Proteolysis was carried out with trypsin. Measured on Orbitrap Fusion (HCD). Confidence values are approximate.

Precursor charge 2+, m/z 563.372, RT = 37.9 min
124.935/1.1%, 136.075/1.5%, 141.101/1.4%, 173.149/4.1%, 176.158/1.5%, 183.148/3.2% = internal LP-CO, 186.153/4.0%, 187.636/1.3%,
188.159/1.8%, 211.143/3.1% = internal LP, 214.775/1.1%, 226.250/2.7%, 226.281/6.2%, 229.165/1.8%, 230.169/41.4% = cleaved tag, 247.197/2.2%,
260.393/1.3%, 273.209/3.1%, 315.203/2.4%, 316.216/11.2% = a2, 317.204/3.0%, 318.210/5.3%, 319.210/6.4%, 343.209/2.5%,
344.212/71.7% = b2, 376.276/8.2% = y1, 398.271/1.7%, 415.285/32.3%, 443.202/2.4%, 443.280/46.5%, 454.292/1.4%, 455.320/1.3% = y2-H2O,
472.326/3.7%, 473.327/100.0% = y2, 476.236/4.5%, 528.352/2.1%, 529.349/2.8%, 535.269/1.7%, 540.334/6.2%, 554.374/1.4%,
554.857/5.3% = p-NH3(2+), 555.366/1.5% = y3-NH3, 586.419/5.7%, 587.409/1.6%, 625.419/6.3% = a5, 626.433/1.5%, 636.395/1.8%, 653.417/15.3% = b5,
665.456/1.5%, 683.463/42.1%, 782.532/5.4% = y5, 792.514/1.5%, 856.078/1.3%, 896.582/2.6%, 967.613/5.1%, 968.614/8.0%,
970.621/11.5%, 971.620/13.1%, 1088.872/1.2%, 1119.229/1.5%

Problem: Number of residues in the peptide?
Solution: 7 amino acid residues.

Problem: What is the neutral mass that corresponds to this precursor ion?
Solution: The neutral mass is 1124.729 Da, from (m/z − 1.00728) × 2.

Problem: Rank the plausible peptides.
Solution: [+229.1629]-GGLPVPK[+229.1629] (probable)

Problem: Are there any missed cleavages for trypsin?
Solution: Count: 0.

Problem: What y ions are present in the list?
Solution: y1, y2 and y5.